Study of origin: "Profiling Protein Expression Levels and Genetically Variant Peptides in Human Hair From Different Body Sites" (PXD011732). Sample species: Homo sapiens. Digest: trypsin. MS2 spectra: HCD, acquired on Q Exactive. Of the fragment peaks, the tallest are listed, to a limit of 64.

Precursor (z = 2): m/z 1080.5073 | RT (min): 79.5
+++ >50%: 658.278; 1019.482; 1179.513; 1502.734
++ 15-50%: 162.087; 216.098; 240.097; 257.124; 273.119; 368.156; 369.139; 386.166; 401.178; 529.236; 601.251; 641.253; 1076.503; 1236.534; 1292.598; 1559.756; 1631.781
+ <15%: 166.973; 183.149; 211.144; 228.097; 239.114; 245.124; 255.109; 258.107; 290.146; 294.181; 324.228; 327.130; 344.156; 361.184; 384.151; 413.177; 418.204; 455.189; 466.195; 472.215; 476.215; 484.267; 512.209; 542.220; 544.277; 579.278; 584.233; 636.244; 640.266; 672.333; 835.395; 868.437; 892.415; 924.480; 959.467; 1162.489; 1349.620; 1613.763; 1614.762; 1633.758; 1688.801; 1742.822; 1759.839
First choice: [+57.0215]-SQQQEPLLC[+57.0215]PSYQSYFK
Chance of being right: 0.70
Close rivals: anything else - 0.30
Observed mass: 2159.000 Da
Explained peaks:
y2: 294.18
y4: 544.28
y5: 672.33
y6: 835.40
y8: 1019.48
y9: 1179.51
y10: 1292.60
y12: 1502.73
y13: 1631.78
y14: 1759.84
b2: 273.12
b3: 401.18
b4: 529.24
b5: 658.28
y9-17: 1162.49
y13-18: 1613.76
y13-17: 1614.76
y14-17: 1742.82
b2-18: 255.11
b3-17: 384.15
b4-17: 512.21
b5-18: 640.27
b5-17: 641.25
a2: 245.12
internal-PL-28: 183.15
internal-PL: 211.14
internal-QS: 216.10
internal-QE-18: 240.10
internal-QQ: 257.12
internal-QE: 258.11
internal-PLL: 324.23
internal-QQE-18: 368.16
internal-QQE: 386.17
internal-SYQS: 466.20
internal-PSYQ: 476.22
internal-YQSY: 542.22